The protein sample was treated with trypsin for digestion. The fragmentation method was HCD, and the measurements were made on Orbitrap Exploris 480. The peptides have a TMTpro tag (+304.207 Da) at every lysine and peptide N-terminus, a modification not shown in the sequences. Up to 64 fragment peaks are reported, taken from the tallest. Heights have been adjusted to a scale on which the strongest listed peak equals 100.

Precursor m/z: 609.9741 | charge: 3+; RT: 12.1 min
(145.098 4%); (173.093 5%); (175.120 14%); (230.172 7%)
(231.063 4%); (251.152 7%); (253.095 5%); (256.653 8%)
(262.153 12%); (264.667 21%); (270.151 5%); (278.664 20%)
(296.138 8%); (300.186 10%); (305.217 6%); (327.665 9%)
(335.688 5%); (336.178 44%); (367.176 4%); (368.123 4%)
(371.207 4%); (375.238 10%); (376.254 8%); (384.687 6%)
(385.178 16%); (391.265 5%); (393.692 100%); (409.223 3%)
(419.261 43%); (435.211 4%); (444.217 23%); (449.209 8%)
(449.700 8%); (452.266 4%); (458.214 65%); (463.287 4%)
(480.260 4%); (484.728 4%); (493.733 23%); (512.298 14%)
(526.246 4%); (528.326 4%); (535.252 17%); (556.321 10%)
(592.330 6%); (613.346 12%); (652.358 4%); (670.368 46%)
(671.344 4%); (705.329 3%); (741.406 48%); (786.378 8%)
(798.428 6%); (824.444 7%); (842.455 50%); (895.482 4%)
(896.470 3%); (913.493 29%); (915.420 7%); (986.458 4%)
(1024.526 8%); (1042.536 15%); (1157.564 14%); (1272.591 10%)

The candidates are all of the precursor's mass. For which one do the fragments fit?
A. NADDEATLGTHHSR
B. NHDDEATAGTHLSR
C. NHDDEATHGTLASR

NHDDEATAGTHLSR, labeled B. Matched b and y ion counts: 4 for A, 27 for B and 21 for C.

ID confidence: high, 99%
Interpreted peaks: 145.098 int AT-CO; 173.093 int AT; 175.120 y1; 231.063 int DD; 251.152 int HL; 253.095 int HD; 256.653 y4++; 262.153 y2; 270.151 b2-NH3++; 278.664 b2++; 296.138 int GTH; 305.217 tag ion; 327.665 b3-NH3++; 335.688 y6++; 336.178 b3++; 367.176 int AGTH; 368.123 int HDD; 371.207 y7++; 375.238 y3; 384.687 b4-H2O++; 385.178 b4-NH3++; 391.265 a1; 393.692 b4++; 409.223 int GTHL; 419.261 b1; 449.209 b5-H2O++; 449.700 b5-NH3++; 458.214 b5++; 484.728 b6-H2O++; 493.733 b6++; 512.298 y4; 528.326 a2; 535.252 b7-H2O++; 556.321 b2; 613.346 y5; 652.358 y6-H2O; 670.368 y6; 671.344 b3; 705.329 y13++; 741.406 y7; 786.378 b4; 824.444 y8-H2O; 842.455 y8; 895.482 y9-H2O; 896.470 y9-NH3; 913.493 y9; 915.420 b5; 986.458 b6; 1024.526 y10-H2O; 1042.536 y10; 1157.564 y11; 1272.591 y12